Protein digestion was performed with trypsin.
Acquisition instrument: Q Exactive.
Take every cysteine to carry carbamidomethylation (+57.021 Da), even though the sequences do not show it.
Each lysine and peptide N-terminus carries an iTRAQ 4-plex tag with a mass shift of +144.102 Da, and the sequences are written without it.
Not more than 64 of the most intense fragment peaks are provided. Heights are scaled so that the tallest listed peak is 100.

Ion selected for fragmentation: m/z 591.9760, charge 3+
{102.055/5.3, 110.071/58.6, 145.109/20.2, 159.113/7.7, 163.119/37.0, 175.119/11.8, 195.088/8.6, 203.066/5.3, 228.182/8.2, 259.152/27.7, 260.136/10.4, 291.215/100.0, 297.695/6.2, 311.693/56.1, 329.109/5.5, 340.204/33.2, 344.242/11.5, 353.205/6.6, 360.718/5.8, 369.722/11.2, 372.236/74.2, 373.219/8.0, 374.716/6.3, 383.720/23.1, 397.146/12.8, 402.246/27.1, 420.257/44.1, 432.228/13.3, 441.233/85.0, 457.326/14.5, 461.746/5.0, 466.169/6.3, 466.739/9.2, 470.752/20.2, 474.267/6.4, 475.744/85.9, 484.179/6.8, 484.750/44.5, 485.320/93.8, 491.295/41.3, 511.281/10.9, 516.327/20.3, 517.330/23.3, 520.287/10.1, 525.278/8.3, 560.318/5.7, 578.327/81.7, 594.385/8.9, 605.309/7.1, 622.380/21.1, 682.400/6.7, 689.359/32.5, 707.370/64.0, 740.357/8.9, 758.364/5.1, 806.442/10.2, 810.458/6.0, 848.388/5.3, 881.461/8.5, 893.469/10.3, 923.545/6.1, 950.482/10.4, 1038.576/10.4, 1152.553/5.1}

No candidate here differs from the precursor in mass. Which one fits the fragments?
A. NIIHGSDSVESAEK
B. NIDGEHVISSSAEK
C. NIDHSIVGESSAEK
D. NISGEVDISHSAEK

A - NIIHGSDSVESAEK.

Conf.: 0.99
Ions assigned:
m/z 102.06: E immonium
m/z 110.07: H immonium
m/z 145.11: cleaved tag
m/z 195.09: int HG
m/z 203.07: int SD
m/z 259.15: b1
m/z 291.22: y1
m/z 311.69: b4++
m/z 340.20: b5++
m/z 344.24: a2
m/z 372.24: b2
m/z 374.72: b6-H2O++
m/z 383.72: b6++
m/z 397.15: int HGSD
m/z 402.25: y2-H2O
m/z 420.26: y2
m/z 432.23: b7-H2O++
m/z 441.23: b7++
m/z 457.33: a3
m/z 474.27: y3-NH3
m/z 475.74: b8-H2O++
m/z 484.75: b8++
m/z 485.32: b3
m/z 491.30: y3
m/z 525.28: b9-H2O++
m/z 560.32: y4-H2O
m/z 578.33: y4
m/z 594.39: a4
m/z 622.38: b4
m/z 689.36: y5-H2O
m/z 707.37: y5
m/z 806.44: y6
m/z 881.46: b7
m/z 893.47: y7
m/z 950.48: b8-H2O
m/z 1152.55: y10